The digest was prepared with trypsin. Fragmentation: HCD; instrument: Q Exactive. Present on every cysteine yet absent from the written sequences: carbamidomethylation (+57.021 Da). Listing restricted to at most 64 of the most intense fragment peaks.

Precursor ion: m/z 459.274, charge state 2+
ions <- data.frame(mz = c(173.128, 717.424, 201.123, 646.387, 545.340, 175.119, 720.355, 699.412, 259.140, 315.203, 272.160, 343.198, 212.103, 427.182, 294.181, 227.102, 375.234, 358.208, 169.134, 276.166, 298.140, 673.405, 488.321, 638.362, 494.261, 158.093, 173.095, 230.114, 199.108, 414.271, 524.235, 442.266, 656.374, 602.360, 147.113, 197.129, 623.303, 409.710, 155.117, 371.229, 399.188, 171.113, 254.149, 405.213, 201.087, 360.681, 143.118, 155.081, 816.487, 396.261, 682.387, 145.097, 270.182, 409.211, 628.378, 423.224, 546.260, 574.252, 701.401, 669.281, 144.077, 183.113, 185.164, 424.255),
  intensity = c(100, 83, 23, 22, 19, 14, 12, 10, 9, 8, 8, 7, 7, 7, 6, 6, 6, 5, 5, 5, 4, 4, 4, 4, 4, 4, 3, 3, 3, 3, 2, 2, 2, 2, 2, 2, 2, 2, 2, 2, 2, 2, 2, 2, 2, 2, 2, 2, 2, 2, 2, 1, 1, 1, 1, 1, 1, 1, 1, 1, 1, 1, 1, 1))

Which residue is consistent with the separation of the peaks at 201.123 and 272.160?
A gap of 71.037 fits alanine (A), residue mass 71.037.

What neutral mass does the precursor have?
916.533 Da = 2 × (m/z − 1.00728).

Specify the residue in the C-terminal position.
Arginine, written R.

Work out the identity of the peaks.
m/z 143.12: int(VA-CO)
m/z 158.09: y1-NH3
m/z 171.11: int(VA)
m/z 173.13: a2
m/z 175.12: y1
m/z 183.11: b2-H2O
m/z 201.12: b2
m/z 212.10: int(ATG-H2O)
m/z 230.11: int(ATG)
m/z 254.15: b3-H2O
m/z 259.14: y2-NH3
m/z 270.18: int(GLV)
m/z 272.16: b3
m/z 276.17: y2
m/z 343.20: int(ATGL)
m/z 358.21: y3-NH3
m/z 371.23: int(TGLV)
m/z 375.23: y3
m/z 488.32: y4
m/z 545.34: y5
m/z 628.38: y6-H2O
m/z 646.39: y6
m/z 699.41: y7-H2O
m/z 717.42: y7
m/z 816.49: y8

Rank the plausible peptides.
TVATGLVTR (almost certain, 99%)
Further peaks fit a co-eluting peptide: VPPEAEFK/2 at m/z 458.74, with y1 147.11, b2 197.13, b3 294.18, b4 423.22, b5 494.26, b6 623.30, y6 720.36